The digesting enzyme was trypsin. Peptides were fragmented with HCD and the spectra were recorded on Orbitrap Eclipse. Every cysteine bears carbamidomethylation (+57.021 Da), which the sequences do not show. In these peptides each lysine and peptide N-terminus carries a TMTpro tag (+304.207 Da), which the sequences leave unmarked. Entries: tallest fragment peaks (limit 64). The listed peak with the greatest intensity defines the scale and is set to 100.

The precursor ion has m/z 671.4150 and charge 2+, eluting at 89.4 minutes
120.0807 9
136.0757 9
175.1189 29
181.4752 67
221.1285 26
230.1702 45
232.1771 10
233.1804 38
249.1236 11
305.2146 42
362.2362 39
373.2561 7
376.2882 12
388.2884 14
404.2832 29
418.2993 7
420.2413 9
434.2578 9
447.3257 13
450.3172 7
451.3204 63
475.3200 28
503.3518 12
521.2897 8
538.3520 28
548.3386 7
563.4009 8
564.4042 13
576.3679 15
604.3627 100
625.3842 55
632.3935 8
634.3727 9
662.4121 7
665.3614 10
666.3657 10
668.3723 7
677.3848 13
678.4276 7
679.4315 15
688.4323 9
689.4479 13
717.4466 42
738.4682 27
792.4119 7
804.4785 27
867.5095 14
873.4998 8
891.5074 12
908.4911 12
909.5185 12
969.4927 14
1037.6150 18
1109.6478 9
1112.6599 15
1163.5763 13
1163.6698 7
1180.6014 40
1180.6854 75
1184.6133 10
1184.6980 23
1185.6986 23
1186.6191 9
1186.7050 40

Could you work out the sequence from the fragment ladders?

Neutral mass 1340.815 Da (precursor m/z 671.4150, 2+).

y ions, from the C-terminus, starting at water plus a proton (19.018):
y1 451.3204: +432.3026 = K(+304.21)
y2 538.3520: +87.0316 = S
y3 625.3842: +87.0322 = S
y4 738.4682: +113.0840 = L/I
y5 867.5095: +129.0413 = E
Delta (MH+ - last y): 474.31 = a gap that fits A + V, or G + L/I, after taking off the terminal +304.21 (order open)

Starting from a proton (1.007), the b series reads from the N-terminus:
b1 362.2362: +361.2289 = G with the terminal +304.21
b2 475.3200: +113.0838 = L/I
b3 604.3627: +129.0427 = E
b4 717.4466: +113.0839 = L/I
b5 804.4785: +87.0319 = S
b6 891.5074: +87.0289 = S
Remainder from the last b ion to MH+ minus water: 432.30 = K(+304.21)

The matched peptide reads GLEISSK and has a calculated mass of 1340.816 Da. Caveat: nothing in these steps tells L from I.

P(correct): 0.99
Peaks accounted for:
m/z 451.3204: y1
m/z 538.3520: y2
m/z 625.3842: y3
m/z 738.4682: y4
m/z 867.5095: y5
m/z 434.2578: y5 2+
m/z 362.2362: b1
m/z 475.3200: b2
m/z 604.3627: b3
m/z 717.4466: b4
m/z 804.4785: b5
m/z 891.5074: b6
m/z 873.4998: b6-H2O
m/z 447.3257: a2
m/z 576.3679: a3
m/z 689.4479: a4
m/z 662.4121: precursor-H2O 2+
m/z 305.2146: tag ion